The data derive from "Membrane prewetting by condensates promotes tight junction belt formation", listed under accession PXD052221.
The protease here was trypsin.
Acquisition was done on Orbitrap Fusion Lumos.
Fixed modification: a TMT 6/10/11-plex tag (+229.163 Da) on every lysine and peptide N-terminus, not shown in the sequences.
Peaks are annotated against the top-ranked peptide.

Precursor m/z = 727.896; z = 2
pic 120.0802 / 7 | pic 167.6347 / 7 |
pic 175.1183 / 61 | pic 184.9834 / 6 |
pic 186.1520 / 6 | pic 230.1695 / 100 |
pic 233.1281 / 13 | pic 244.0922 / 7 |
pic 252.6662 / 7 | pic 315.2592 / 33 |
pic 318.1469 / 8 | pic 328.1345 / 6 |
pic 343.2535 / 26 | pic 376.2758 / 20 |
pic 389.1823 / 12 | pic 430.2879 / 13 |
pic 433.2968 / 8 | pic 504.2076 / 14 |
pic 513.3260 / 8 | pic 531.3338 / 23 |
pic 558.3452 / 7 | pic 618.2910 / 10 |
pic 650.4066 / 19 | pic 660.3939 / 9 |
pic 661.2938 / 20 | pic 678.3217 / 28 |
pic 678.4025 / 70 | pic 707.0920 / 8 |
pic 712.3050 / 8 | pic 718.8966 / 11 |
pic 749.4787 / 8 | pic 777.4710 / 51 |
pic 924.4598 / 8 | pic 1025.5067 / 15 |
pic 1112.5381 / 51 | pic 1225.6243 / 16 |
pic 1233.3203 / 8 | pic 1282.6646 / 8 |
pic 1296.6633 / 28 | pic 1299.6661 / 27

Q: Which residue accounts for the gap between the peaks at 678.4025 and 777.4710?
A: The match is valine (V): gap 99.0685, residue mass 99.0684.

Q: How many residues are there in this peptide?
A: Residue count: 10.

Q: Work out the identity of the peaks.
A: y1 +R = 175.1183 | y5 = 678.3217 | y7 +FV = 924.4598 | y8 +T = 1025.5067 | y9 +S = 1112.5381 | b1 +L = 343.2535 | b2 +S = 430.2879 | b3 +T = 531.3338 | b4 +F = 678.4025 | b5 +V = 777.4710 | y5-NH3 = 661.2938 | b3-H2O = 513.3260 | b4-H2O = 660.3939 | a1 = 315.2592 | a4 = 650.4066 | a5 = 749.4787 | p-H2O(2+) = 718.8966 | int. QD = 244.0922 | int. PYQ = 389.1823 | int. PYQD = 504.2076 | imm. F = 120.0802 | cleaved tag = 230.1695

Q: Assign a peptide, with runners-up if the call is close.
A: LSTFVPYQDR
Est. probability: 0.99

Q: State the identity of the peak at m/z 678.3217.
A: Peak m/z 678.3217 -> y5: the last 5 residues (PYQDR), charge 1+.

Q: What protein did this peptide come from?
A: Protocadherin 1 (PCDH1, A0A8C0LZG4), residues 1213 to 1222.